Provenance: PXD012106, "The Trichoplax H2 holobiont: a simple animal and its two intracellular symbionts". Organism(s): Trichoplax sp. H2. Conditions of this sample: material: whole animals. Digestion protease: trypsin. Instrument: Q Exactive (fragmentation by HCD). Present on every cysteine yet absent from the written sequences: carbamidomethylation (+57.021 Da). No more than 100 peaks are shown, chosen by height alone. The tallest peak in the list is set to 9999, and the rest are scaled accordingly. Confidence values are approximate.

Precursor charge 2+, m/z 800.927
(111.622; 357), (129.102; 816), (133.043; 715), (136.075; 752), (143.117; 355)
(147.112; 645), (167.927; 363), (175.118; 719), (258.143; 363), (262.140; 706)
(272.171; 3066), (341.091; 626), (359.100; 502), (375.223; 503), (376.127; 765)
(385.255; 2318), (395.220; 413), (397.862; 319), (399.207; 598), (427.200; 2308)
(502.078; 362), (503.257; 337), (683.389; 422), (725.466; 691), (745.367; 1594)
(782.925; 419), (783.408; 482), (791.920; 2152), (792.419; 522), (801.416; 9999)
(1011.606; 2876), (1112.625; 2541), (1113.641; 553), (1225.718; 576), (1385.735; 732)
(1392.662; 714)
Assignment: QSCLTGTQLNILPR
Estimated probability: 99%
Competing matches: none found
Molecular formula: C67H117N21O22S
Theoretical neutral mass: 1599.8403 Da
Bond coverage: 8 of 13
Protein match: Agrin (TRIADDRAFT_57635, B3S003)
Location: 196-209
Assigned peaks: 272.171 y2+, 1011.606 y9+, 1112.625 y10+, 385.255 y3+, 791.920 parent-H2O++, 376.127 b3+, 1385.735 y12+, 175.118 y1+, 133.043 imm(C(cam)), 725.466 y6+, 1225.718 y11+, 792.419 parent-H2O++ iso1, 359.100 b3-NH3+